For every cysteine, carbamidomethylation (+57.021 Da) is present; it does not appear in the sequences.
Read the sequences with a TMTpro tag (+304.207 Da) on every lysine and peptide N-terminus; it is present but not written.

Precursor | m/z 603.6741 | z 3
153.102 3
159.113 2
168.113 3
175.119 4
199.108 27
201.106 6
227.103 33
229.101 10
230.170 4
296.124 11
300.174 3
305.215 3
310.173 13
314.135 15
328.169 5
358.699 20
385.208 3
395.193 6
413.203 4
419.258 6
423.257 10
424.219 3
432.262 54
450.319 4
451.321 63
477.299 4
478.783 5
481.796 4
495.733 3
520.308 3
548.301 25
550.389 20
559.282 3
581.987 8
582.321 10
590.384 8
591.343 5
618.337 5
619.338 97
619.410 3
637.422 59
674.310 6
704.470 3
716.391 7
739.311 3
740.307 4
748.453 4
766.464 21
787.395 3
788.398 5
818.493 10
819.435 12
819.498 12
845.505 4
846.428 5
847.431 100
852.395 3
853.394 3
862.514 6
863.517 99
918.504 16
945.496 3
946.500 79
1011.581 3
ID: NEAPMVPESVK, 99%
Monoisotopic mass: 1807.9999 Da
Cleavages seen: 10 of 10
From protein: Microtubule-associated protein 6 (Map6, Q7TSJ2)
Species: Mus musculus
Neutral mass: 1808.000 Da
Assignments:
153.102 3 n/a
159.113 2 n/a
168.113 3 n/a
175.119 4 n/a
199.108 27 PE-CO internal
201.106 6 PM-CO internal
227.103 33 PE internal
229.101 10 PM internal
230.170 4 n/a
296.124 11 PES-H2O internal
300.174 3 n/a
305.215 3 cleaved tag
310.173 13 n/a
314.135 15 PES internal
328.169 5 PMV internal
358.699 20 n/a
385.208 3 n/a
395.193 6 n/a
413.203 4 VPES internal
419.258 6 b1
423.257 10 y5-H2O 2+
424.219 3 n/a
432.262 54 y5 2+
450.319 4 n/a
451.321 63 y1
477.299 4 n/a
478.783 5 n/a
481.796 4 y6 2+
495.733 3 n/a
520.308 3 a2
548.301 25 b2
550.389 20 y2
559.282 3 n/a
581.987 8 n/a
582.321 10 n/a
590.384 8 n/a
591.343 5 a3
618.337 5 n/a
619.338 97 b3
619.410 3 y3-H2O
637.422 59 y3
674.310 6 n/a
704.470 3 n/a
716.391 7 b4
739.311 3 n/a
740.307 4 n/a
748.453 4 y4-H2O
766.464 21 y4
787.395 3 n/a
788.398 5 n/a
818.493 10 n/a
819.435 12 a5
819.498 12 n/a
845.505 4 y5-H2O
846.428 5 n/a
847.431 100 b5
852.395 3 n/a
853.394 3 n/a
862.514 6 n/a
863.517 99 y5
918.504 16 a6
945.496 3 n/a
946.500 79 b6
1011.581 3 n/a

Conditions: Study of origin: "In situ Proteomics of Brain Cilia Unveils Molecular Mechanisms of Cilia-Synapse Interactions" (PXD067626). Sample source (organism): Mus musculus. Proteins were digested with trypsin. The spectra were recorded with HCD fragmentation.